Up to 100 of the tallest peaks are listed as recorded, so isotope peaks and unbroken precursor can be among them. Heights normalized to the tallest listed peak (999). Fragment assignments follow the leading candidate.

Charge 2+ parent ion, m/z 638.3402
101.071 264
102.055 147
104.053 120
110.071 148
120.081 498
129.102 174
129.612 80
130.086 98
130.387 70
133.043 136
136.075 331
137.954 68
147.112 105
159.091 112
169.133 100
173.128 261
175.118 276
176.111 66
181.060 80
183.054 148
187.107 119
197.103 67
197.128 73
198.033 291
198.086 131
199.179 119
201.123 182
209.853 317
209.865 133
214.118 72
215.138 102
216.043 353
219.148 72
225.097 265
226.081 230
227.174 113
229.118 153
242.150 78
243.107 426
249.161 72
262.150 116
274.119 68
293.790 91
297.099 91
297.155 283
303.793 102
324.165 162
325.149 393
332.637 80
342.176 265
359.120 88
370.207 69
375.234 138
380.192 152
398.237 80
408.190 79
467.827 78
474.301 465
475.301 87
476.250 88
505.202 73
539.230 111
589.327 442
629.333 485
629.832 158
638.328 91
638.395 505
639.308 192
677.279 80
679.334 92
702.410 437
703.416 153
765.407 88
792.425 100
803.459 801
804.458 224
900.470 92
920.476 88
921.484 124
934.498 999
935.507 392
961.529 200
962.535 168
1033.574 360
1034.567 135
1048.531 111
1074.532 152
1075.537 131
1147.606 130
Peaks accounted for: y1 (175.118), y2 (262.150), y3 (375.234), y4 (474.301), y5 (589.327), y6 (702.410), y7 (803.459), y8 (934.498), y9 (1033.574), y10 (1147.606), b2 (243.107), b3 (342.176), b2-H2O (225.097), b2-NH3 (226.081), b3-H2O (324.165), b3-NH3 (325.149), a1 (101.071), precursor-H2O++ (629.333), internal-LS-CO (173.128), internal-TI-H2O (197.128), internal-LS (201.123), internal-NV (214.118), internal-TI (215.138), internal-ID (229.118), imm(M) (104.053), y4 13C (475.301), precursor-H2O++ 13C (629.832), y6 13C (703.416), y7 13C (804.458), y8 13C (935.507)
Assignment: QNVMTIDVLSR
Match probability: 99%
Mods: none; Chemical formula: C53H94N16O18S; Theoretical neutral mass: 1274.6653 Da; Mass error: +0.5 ppm; Intensity explained: 52%; Cleavages seen: 10 of 10; Protein match: Uncharacterized protein LOC116286868 (LOC116286868, A0A6P8H988); Order not fixed by the main ion series: none

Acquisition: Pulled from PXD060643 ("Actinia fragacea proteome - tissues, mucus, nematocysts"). The specimen is from Actinia fragacea. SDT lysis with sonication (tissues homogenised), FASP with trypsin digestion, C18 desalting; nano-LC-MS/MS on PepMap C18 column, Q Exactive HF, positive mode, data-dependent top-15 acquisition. Conditions of this sample: extract: SDT buffer protein extract, trypsin digest. The protein sample was treated with trypsin for digestion. These spectra were measured on Q Exactive HF.